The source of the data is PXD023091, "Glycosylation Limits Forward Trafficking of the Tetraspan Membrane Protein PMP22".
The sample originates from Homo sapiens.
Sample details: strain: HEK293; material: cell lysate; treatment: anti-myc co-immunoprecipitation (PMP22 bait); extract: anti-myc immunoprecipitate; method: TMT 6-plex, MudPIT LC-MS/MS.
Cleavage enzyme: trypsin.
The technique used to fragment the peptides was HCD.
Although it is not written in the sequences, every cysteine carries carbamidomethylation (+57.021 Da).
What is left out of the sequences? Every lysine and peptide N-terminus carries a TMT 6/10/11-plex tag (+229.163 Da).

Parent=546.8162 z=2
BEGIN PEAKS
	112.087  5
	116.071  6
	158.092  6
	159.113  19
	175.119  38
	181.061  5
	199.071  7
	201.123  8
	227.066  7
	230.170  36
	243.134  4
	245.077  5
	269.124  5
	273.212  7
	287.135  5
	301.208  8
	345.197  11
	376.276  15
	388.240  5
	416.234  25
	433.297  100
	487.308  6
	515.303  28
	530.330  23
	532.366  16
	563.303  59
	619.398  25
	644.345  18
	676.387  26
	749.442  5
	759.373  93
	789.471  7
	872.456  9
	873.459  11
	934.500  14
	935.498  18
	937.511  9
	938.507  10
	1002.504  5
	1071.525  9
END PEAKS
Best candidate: AFDIIER [99%]
PTMs: only the fixed ones
Error: +0.0 ppm
Explained intensity: 30%
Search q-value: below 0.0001
Protein: Nuclear pore complex protein Nup93 (NUP93, Q8N1F7)
Protein positions: 710-716
Assigned peaks:
m/z 112.087: imm R-17
m/z 158.092: y1-17
m/z 175.119: y1
m/z 230.170: cleaved tag
m/z 273.212: a1
m/z 287.135: y2-17
m/z 301.208: b1
m/z 530.330: y4
m/z 563.303: b3
m/z 676.387: b4
m/z 789.471: b5